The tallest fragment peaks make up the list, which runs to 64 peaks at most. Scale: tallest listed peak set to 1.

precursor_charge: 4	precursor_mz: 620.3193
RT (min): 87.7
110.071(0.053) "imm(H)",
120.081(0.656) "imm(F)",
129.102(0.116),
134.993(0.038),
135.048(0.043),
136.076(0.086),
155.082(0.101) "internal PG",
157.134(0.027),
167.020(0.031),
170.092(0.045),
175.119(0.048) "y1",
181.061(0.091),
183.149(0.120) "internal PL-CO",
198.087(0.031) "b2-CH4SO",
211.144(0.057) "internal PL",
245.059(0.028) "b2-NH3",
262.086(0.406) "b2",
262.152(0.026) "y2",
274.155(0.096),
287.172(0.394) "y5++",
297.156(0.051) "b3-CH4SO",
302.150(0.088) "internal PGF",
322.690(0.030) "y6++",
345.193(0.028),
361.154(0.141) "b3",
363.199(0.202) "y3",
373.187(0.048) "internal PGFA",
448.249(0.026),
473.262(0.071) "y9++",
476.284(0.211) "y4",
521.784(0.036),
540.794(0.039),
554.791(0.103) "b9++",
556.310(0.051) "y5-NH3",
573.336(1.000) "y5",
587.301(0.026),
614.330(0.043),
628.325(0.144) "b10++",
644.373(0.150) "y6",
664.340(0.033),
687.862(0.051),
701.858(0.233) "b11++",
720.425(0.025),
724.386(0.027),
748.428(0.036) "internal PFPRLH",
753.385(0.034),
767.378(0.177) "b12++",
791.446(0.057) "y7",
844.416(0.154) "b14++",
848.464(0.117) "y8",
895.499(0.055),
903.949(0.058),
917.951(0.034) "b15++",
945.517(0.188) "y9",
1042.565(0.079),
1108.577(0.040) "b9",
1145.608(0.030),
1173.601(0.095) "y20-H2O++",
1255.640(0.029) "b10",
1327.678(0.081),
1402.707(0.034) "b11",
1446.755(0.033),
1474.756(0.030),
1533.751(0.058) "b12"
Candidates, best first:
1) NM[+15.9949]VPFPRLHFFMPGFAPLTSR - 0.99
PTMs: oxidation on M2 | Chemical formula: C117H172N30O26S2 | Backbone bonds with an ion: 14 of 20 | Neutral mass: 2477.248 Da | Order taken from the database: N1-M2, P4-H9

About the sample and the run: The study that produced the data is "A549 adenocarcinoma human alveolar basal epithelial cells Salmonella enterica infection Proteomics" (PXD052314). Species in the dataset: Escherichia coli and Homo sapiens. Sample details: strain: A549; material: cells. Protease digestion: not performed. Spectra were acquired by HCD fragmentation; the instrument was Orbitrap Exploris 480.